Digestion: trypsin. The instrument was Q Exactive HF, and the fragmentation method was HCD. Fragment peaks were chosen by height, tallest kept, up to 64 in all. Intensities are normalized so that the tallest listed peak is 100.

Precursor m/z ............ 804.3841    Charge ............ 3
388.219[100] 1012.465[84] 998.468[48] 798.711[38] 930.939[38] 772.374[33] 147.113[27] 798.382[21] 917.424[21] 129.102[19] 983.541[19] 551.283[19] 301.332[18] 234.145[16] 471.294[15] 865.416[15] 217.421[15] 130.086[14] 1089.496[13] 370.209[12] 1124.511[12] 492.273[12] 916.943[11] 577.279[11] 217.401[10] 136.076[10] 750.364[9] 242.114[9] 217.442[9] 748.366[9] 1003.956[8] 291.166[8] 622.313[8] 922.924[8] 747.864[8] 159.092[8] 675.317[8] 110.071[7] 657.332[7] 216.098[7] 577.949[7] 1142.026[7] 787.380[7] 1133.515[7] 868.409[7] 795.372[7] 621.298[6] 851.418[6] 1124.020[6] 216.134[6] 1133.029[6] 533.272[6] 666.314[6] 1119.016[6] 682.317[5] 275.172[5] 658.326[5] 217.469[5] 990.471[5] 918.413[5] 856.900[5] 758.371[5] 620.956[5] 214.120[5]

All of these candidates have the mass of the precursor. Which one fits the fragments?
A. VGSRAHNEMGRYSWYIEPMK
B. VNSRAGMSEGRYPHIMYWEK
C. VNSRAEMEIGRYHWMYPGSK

Option: C; peptide: VNSRAEMEIGRYHWMYPGSK. Matched b and y ion counts: 3 for A, 3 for B and 18 for C.

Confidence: near certain, 99%
Matched peaks: 147.11 -> y1 +K | 234.15 -> y2 +S | 291.17 -> y3 +G | 388.22 -> y4 +P | 551.28 -> y5 +Y | 682.32 -> y6 +M | 868.41 -> y7 +W | 747.86 -> y12²⁺ | 214.12 -> b2 +VN | 657.33 -> b6 | 917.42 -> b8 +ME | 622.31 -> b11²⁺ +IGR | 772.37 -> b13²⁺ +YH | 865.42 -> b14²⁺ +W | 930.94 -> b15²⁺ +M | 1012.47 -> b16²⁺ +Y | 1089.50 -> b18²⁺ +PG | 1133.03 -> b19²⁺ +S | 129.10 -> y1-H2O | 130.09 -> y1-NH3 | 216.13 -> y2-H2O | 370.21 -> y4-H2O | 533.27 -> y5-H2O | 856.90 -> b14-NH3²⁺ | 1003.96 -> b16-NH3²⁺ | 1124.02 -> b19-H2O²⁺ | 1124.51 -> b19-NH3²⁺ | 798.38 -> precursor-H2O³⁺ | 798.71 -> precursor-NH3³⁺ | 242.11 -> PGS internal | 110.07 -> immonium H | 136.08 -> immonium Y | 159.09 -> immonium W | 748.37 -> y12²⁺ 13C